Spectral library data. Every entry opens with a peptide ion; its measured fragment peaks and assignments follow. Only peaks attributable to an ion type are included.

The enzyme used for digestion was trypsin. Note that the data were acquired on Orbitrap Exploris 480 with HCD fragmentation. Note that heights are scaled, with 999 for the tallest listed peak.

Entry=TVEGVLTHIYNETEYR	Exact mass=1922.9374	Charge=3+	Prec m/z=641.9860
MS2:
#1 {129.102, 56} (int GV-CO)
#2 {136.076, 18} (imm. Y)
#3 {157.097, 10} (int GV)
#4 {169.061, 11} (int EG-H2O)
#5 {173.129, 999} (a(2))
#6 {175.118, 44} (y(1))
#7 {187.071, 56} (int EG)
#8 {201.123, 213} (b(2))
#9 {215.140, 17} (int LT)
#10 {223.156, 32} (int HI-CO)
#11 {229.118, 11} (int VE)
#12 {239.114, 47} (int TH)
#13 {251.150, 27} (int HI)
#14 {268.128, 17} (int VEG-H2O)
#15 {286.139, 76} (int VEG)
#16 {338.182, 97} (y(2))
#17 {352.197, 45} (int LTH)
#18 {369.178, 11} (b(4)-H2O)
#19 {387.184, 15} (b(4))
#20 {399.226, 11} (int EGVL)
#21 {467.229, 12} (y(3))
#22 {568.271, 48} (y(4))
#23 {612.786, 83} (y(9)²⁺)
#24 {663.306, 50} (y(10)²⁺)
#25 {697.315, 23} (y(5))
#26 {719.854, 38} (y(11)²⁺)
#27 {797.899, 65} (y(13)²⁺)
#28 {811.357, 71} (y(6))
#29 {853.414, 74} (y(14)-H2O²⁺)
#30 {862.419, 97} (y(14)²⁺)
#31 {862.919, 120} (y(14)²⁺+i)
#32 {974.421, 280} (y(7))
#33 {1087.506, 210} (y(8))
#34 {1224.568, 144} (y(9))
#35 {1325.616, 93} (y(10))
#36 {1438.695, 16} (y(11))
Probability correct: 99%